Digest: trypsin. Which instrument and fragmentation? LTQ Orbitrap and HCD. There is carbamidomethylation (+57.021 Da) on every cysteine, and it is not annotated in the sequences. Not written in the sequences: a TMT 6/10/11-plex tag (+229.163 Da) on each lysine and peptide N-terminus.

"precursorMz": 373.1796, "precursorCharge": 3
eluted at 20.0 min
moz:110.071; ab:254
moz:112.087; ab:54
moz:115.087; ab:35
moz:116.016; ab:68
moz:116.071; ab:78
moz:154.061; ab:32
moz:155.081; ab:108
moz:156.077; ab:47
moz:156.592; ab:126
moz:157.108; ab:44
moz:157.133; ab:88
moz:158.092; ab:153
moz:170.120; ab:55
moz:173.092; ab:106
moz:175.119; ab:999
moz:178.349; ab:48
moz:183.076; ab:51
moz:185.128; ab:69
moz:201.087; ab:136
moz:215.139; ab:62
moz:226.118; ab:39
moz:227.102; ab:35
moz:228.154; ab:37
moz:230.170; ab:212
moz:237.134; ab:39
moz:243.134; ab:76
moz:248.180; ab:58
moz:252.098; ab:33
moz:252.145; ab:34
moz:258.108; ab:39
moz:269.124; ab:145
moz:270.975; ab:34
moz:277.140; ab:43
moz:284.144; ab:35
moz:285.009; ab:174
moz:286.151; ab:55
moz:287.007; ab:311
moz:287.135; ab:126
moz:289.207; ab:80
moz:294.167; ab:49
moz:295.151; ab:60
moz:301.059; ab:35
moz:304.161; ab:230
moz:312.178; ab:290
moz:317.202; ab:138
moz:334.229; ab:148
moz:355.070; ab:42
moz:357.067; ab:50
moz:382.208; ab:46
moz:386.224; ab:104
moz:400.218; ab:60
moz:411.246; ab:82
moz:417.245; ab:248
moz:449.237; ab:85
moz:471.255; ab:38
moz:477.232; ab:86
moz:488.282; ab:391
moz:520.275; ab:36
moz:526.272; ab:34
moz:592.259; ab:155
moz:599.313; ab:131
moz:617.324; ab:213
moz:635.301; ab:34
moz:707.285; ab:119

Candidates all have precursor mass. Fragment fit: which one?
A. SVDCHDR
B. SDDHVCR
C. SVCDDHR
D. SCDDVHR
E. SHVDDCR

Choose D, SCDDVHR. Ion types: b and y; matched: 2 for A, 2 for B, 4 for C, 9 for D and 2 for E.

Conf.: 99%
Annotated peaks: 110.07 [imm. H] | 112.09 [imm. R-NH3] | 156.59 [y2^2] | 157.11 [y1-H2O] | 158.09 [y1-NH3] | 175.12 [y1] | 230.17 [whole tag] | 289.21 [a1] | 294.17 [y2-H2O] | 295.15 [y2-NH3] | 312.18 [y2] | 317.20 [b1] | 411.25 [y3] | 449.24 [a2] | 477.23 [b2] | 526.27 [y4] | 592.26 [b3] | 707.29 [b4]